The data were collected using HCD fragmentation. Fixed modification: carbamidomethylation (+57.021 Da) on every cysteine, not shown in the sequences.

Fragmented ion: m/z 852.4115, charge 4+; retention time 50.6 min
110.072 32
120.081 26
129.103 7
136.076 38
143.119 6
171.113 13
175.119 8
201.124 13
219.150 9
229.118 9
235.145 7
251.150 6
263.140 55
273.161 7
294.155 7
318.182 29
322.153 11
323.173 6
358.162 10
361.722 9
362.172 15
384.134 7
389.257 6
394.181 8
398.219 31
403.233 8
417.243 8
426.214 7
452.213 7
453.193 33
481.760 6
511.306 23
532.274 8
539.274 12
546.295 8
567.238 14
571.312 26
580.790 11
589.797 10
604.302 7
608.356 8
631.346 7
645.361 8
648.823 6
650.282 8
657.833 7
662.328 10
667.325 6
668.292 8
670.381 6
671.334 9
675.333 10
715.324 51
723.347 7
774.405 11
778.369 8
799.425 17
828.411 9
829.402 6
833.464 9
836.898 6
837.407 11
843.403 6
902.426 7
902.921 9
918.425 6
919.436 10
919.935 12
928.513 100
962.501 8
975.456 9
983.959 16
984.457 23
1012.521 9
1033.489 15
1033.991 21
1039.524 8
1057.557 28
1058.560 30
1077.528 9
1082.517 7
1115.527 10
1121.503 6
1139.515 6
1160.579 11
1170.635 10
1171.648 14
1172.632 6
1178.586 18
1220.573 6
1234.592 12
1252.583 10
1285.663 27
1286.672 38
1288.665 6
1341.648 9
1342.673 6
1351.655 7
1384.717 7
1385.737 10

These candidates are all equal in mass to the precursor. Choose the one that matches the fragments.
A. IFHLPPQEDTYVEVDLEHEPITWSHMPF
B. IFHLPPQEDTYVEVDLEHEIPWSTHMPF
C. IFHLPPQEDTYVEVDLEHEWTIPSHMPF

It is C, IFHLPPQEDTYVEVDLEHEWTIPSHMPF. b and y ions matched in the spectrum: 19 for A, 19 for B and 22 for C.

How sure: 0.99
Fragment annotation: imm. H 110.072 | imm. F 120.081 | imm. Y 136.076 | y2 263.140 | internal PSH 322.153 | internal PPQ 323.173 | y6^2 358.162 | y3 394.181 | b3 398.219 | b7^2 417.243 | internal PPQE 452.213 | internal HEW 453.193 | b8^2 481.760 | b4 511.306 | b9^2 539.274 | internal PPQED 567.238 | b10-H2O^2 580.790 | b10^2 589.797 | b5 608.356 | b11-H2O^2 662.328 | internal PPQEDT 668.292 | b11^2 671.334 | y6 715.324 | y7 828.411 | b7 833.464 | y15^2 919.436 | y15^2 13C 919.935 | b8 962.501 | y16^2 983.959 | y16^2 13C 984.457 | y17^2 1033.489 | y17^2 13C 1033.991 | b9 1077.528 | y9 1115.527 | b10-H2O 1160.579 | b10 1178.586 | b11 1341.648